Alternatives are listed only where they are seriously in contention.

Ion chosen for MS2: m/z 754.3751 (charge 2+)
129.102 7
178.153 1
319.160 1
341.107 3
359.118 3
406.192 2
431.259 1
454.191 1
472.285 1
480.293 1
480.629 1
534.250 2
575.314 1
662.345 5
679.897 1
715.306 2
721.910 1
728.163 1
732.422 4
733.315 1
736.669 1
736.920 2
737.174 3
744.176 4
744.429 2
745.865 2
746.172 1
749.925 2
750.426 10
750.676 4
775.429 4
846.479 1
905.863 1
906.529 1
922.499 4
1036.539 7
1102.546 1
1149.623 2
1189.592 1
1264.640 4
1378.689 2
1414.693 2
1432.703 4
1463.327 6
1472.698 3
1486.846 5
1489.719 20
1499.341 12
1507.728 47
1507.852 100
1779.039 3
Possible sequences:
1. ENDLNFIKQSKDG - very high, 99%
Modifications: none
Elemental formula: C64H102N18O24
Precursor error: +2.8 ppm
Bond coverage: 11 of 12
Protein: Elongation factor 2 (EEF2, Q3SYU2)
Residues: 83-95
Measured neutral mass: 1506.736 Da
Residues the ladder does not order: K11-D12
Peak annotations: 1507.728 = prec, 1036.539 = y9, 662.345 = y6, 1432.703 = b12, 922.499 = y8, 1264.640 = y11, 775.429 = y7, 359.118 = b3, 341.107 = b3-18, 406.192 = y4, 1378.689 = y12, 1414.693 = b12-18, 534.250 = y5, 715.306 = b6-18, 1149.623 = y10, 733.315 = b6, 1189.592 = b10, 1102.546 = b9, 575.314 = y10^2, 319.160 = y3, 454.191 = b4-18

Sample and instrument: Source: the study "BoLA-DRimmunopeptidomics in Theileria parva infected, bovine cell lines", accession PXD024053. Source organism: Bos taurus. The peptides were analyzed without enzymatic digestion.